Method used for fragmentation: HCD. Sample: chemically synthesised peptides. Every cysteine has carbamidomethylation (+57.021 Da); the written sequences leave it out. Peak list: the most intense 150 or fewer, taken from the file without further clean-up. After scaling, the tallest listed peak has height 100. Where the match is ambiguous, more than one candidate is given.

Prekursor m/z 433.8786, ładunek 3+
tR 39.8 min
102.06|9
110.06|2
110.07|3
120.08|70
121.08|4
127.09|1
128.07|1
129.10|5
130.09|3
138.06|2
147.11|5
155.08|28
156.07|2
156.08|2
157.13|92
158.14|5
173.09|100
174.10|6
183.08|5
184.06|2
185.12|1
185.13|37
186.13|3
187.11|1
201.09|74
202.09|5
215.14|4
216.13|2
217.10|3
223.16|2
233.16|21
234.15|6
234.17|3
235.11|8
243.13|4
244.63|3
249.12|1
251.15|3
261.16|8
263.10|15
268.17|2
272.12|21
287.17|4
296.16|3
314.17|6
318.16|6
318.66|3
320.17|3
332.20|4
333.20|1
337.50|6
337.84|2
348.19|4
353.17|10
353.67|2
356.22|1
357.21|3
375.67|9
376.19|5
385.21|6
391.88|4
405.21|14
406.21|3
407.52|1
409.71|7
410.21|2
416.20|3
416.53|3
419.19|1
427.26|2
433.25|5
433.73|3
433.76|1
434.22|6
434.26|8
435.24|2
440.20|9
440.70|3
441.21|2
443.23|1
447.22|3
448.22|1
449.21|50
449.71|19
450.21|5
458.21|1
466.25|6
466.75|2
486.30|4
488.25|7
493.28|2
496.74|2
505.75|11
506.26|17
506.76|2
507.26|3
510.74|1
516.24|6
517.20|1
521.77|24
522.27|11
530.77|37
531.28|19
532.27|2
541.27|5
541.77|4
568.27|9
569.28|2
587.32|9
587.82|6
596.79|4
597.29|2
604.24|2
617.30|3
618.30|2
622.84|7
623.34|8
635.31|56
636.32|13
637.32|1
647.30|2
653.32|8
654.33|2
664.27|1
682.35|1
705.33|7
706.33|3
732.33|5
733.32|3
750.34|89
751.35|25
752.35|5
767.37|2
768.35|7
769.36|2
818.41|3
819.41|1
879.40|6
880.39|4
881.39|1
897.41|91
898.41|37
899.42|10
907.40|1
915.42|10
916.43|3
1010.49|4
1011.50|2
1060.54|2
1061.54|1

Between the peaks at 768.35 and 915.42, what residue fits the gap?
The gap amounts to 147.07; the matching residue is phenylalanine (F) at residue mass 147.07.

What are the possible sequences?
1) AEALFDFTGNSK (prob. 99%)

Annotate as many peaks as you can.
102.06 immonium E, 120.08 immonium F, 121.08 immonium F isotope, 129.10 y1-H2O, 130.09 y1-NH3, 147.11 y1, 157.13 internal AL-CO, 158.14 internal AL-CO isotope, 173.09 a2, 174.10 a2 isotope, 183.08 b2-H2O, 185.13 internal AL, 186.13 internal AL isotope, 201.09 b2, 202.09 b2 isotope, 216.13 y2-H2O, 233.16 internal LF-CO, 234.15 y2, 234.17 internal LF-CO isotope, 235.11 internal FD-CO, 244.63 y5-H2O++, 249.12 internal FT, 261.16 internal LF, 263.10 internal FD, 272.12 b3, 296.16 internal EAL-H2O, 314.17 internal EAL, 318.16 y6-H2O++, 318.66 y6-H2O++ isotope, 332.20 internal ALF, 333.20 internal ALF isotope, 348.19 y3, 357.21 a4, 375.67 y7-H2O++, 376.19 internal LFD, 385.21 b4, 405.21 y4, 406.21 y4 isotope, 447.22 internal ALFD, 448.22 internal ALFD isotope, 449.21 y8-H2O++, 449.71 y8-H2O++ isotope, 450.21 y8-H2O++ 2nd isotope, 458.21 y8++, 488.25 y5-H2O, 505.75 y9-H2O++, 506.26 y5, 507.26 y5 isotope, 541.27 y10-H2O++, 541.77 y10-H2O++ isotope, 635.31 y6-H2O, 636.32 y6-H2O isotope, 637.32 y6-H2O 2nd isotope, 647.30 b6, 653.32 y6, 654.33 y6 isotope, 750.34 y7-H2O, 751.35 y7-H2O isotope, 752.35 y7-H2O 2nd isotope, 768.35 y7, 769.36 y7 isotope, 897.41 y8-H2O, 898.41 y8-H2O isotope, 899.42 y8-H2O 2nd isotope, 915.42 y8, 916.43 y8 isotope, 1010.49 y9-H2O, 1011.50 y9-H2O isotope